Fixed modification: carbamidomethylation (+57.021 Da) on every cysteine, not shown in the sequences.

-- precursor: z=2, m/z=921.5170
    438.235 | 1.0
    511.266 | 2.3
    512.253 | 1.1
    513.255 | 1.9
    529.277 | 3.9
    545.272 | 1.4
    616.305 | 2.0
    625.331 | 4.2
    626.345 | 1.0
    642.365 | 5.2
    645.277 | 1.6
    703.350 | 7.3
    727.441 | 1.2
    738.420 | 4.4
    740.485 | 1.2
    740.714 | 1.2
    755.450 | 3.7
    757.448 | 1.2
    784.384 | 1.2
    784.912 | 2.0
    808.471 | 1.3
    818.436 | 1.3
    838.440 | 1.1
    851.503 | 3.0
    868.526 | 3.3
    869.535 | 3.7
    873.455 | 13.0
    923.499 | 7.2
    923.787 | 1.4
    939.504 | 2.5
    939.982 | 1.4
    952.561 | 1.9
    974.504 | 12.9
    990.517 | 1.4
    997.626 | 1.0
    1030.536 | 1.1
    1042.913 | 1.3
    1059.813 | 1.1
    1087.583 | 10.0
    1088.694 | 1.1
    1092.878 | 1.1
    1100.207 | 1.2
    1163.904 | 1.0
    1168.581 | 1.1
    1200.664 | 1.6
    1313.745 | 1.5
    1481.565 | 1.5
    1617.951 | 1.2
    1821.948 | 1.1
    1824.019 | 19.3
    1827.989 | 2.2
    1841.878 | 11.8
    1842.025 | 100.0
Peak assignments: 1842.025 [precursor]; 873.455 [y8]; 974.504 [y9]; 1087.583 [y10]; 703.350 [y6]; 642.365 [b4]; 738.420 [b5-17]; 625.331 [b4-17]; 529.277 [b3]; 755.450 [b5]; 868.526 [b6]; 851.503 [b6-17]; 511.266 [b3-18]; 616.305 [y5]; 952.561 [b7-17]; 1200.664 [y11]; 1313.745 [y12]; 545.272 [y4]; 512.253 [b3-17]
Interpretation: QK(+86.04)WLLLTGISAQQNR - 0.85
Elemental formula: C82H136N24O24; Share of listed intensity explained: 69%; Backbone bonds with an ion: 8 of 14

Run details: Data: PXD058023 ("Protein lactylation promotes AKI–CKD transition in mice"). The sample derives from Mus musculus. Experimental condition: material: kidney. The proteins were cleaved with trypsin. Instrument | timsTOF Pro. Fragment peaks have been charge-reduced to 1+ wherever their charge could be determined.